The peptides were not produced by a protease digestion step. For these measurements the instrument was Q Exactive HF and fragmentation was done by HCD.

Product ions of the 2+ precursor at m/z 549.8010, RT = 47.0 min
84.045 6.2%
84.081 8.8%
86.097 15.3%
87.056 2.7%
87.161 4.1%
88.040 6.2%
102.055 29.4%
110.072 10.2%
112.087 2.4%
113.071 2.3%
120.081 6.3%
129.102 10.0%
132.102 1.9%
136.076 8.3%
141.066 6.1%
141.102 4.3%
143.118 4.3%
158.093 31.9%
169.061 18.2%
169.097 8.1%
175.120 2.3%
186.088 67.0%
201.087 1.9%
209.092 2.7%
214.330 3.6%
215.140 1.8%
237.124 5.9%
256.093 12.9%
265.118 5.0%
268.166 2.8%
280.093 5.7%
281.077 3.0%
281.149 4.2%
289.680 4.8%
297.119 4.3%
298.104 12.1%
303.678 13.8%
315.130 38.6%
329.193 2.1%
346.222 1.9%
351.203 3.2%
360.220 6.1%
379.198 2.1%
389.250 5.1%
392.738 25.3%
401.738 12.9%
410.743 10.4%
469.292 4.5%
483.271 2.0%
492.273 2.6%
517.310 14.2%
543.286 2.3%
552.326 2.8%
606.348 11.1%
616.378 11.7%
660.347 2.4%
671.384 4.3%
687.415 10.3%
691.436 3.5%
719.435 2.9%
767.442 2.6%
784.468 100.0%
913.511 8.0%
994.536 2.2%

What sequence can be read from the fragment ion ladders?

The precursor m/z of 549.8010 at charge 2+ translates to a neutral mass of 1097.587 Da.

y series, read from the C-terminus, beginning at water plus a proton (19.018):
y1 132.102: +113.084 = L/I
y3 389.250: +257.148 = possibly E + K, or R + T
y4 517.310: +128.060 = Q
y5 616.378: +99.068 = V
y6 687.415: +71.037 = A
y7 784.468: +97.053 = P
y8 913.511: +129.043 = E
Step from the final y ion to the whole peptide (MH+): 185.08 = possibly A + N, or G + Q

b ions in order from the N-terminus, measured from a proton (1.007):
b2 186.088: +185.081 = possibly A + N, or G + Q
b3 315.130: +129.042 = E

These singly charged ions give only part of the sequence: <gap 185.081>EPAVQ<gap 257.148>L. Read L as L or I.

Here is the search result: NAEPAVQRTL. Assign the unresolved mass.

- NA: calculated 185.080, observed 185.081
- RT: calculated 257.149, observed 257.148
The peptide's calculated mass is 1097.583 Da.

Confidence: high
Fragment matches:
132.102  y1
389.250  y3
517.310  y4
616.378  y5
687.415  y6
784.468  y7
392.738  y7(2+)
913.511  y8
186.088  b2
315.130  b3
215.140  y2-18
767.442  y7-17
169.061  b2-17
297.119  b3-18
298.104  b3-17
87.056  a1
158.093  a2
141.102  int PA-28
169.097  int PA
201.087  int AE
268.166  int PAV
552.326  int PAVQR
84.045  imm(E-18)
86.097  imm(L/I)
102.055  imm(E)
112.087  imm(R-17)